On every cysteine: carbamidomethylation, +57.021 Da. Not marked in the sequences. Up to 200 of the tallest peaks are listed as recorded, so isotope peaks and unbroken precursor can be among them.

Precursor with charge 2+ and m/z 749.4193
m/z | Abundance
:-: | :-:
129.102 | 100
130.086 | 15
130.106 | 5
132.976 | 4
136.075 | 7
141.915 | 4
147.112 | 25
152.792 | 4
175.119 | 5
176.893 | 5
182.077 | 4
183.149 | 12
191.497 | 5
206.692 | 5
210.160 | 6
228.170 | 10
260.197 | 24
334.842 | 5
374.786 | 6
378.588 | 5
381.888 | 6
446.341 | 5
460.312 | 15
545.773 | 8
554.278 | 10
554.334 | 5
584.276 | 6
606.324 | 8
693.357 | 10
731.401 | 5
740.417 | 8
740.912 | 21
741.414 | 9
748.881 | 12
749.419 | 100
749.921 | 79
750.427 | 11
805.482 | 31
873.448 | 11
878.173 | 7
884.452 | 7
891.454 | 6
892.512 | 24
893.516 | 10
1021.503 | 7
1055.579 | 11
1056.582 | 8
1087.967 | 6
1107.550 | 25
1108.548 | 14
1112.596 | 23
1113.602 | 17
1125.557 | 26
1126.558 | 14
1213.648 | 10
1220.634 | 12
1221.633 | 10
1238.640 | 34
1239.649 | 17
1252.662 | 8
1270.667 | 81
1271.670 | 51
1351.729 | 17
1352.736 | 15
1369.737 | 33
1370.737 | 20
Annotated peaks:
147.112	y1
260.197	y2
460.312	y4
805.482	y7
892.512	y8
1055.579	y9
1112.596	y10
1213.648	y11
1270.667	y12
1369.737	y13
228.170	b2
606.324	b6
693.357	b7
891.454	b9
1125.557	b11
1238.640	b12
1351.729	b13
129.102	y1-H2O
130.086	y1-NH3
1252.662	y12-H2O
210.160	b2-H2O
873.448	b9-H2O
1021.503	b10-NH3
1107.550	b11-H2O
554.278	b11-H2O++
1220.634	b12-H2O
740.417	parent-H2O++
740.912	parent-NH3++
749.419	parent++
136.075	Imm-Y
130.106	y1-H2O 13C
741.414	parent-NH3++ 13C
749.921	parent++ 13C
750.427	parent++ 13C2
893.516	y8 13C
1056.582	y9 13C
1108.548	b11-H2O 13C
1113.602	y10 13C
1126.558	b11 13C
1221.633	b12-H2O 13C
1239.649	b12 13C
1271.670	y12 13C
1352.736	b13 13C
1370.737	y13 13C
Putative peptide: KVGTGYSPTFSLIK (0.99)
Modified residues: none; Backbone bonds with an ion: 12 of 13; From protein: YD repeat protein (Fjoh_0606, A5FMC0); Organism: Flavobacterium johnsoniae; Precursor neutral mass: 1496.824 Da

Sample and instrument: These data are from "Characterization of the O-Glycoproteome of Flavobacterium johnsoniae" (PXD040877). Material from Flavobacterium johnsoniae UW101 was analysed. Sample details: strain: UW101; extract: SDS-PAGE gel bands, trypsin digest. The protease used was trypsin. Instrument for these spectra: Orbitrap Fusion Lumos.